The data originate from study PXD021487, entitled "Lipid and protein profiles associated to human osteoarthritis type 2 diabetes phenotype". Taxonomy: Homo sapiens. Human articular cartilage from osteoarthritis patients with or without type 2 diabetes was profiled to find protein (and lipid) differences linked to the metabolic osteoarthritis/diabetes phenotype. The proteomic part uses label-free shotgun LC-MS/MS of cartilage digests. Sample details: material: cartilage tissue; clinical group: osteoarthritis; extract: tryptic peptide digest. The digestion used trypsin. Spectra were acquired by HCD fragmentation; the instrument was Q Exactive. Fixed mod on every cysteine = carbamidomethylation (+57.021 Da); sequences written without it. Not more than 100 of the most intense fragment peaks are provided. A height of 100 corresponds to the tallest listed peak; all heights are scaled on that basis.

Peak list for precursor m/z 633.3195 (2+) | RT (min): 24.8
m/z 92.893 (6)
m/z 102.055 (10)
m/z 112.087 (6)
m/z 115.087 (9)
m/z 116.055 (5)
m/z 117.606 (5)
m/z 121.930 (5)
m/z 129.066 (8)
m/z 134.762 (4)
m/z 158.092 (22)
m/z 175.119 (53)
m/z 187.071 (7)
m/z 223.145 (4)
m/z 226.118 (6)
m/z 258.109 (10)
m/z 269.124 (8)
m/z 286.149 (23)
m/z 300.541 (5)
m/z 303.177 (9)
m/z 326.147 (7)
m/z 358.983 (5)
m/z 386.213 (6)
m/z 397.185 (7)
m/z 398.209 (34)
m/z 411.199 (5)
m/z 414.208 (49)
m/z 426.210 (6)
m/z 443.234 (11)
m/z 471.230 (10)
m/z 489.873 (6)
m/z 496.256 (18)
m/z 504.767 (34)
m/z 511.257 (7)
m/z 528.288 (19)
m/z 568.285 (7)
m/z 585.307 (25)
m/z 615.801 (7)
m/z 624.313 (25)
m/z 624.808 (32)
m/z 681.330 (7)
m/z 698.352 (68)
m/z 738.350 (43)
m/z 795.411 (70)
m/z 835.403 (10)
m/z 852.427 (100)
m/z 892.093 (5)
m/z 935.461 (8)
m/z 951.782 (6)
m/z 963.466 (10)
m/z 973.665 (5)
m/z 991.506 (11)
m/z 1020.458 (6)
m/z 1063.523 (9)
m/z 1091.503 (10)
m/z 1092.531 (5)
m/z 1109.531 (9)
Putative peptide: AGERGPP(ox)GPQGAR, probable
Mods: oxidation on P7; Precursor error: -2.2 ppm; Bond coverage: 10 of 12; Observed mass: 1264.624 Da; Order taken from the database: A1-G2, G11-A12
Interpreted peaks: 102.055 is immonium E, 112.087 is immonium R-NH3, 129.066 is b2, 158.092 is y1-NH3, 175.119 is y1, 187.071 is int GE, 226.118 is int PQ, 258.109 is b3, 286.149 is y3-NH3, 303.177 is y3, 386.213 is a4, 397.185 is b4-NH3, 398.209 is y8(2+), 414.208 is b4, 443.234 is a5, 471.230 is b5, 496.256 is y10-NH3(2+), 504.767 is y10(2+), 511.257 is y5-NH3, 528.288 is y5, 568.285 is b6, 585.307 is y6, 624.313 is precursor-H2O(2+), 624.808 is precursor-NH3(2+), 681.330 is b7, 698.352 is y7, 738.350 is b8, 795.411 is y8, 835.403 is b9, 852.427 is y9, 935.461 is a10, 963.466 is b10, 991.506 is y10-NH3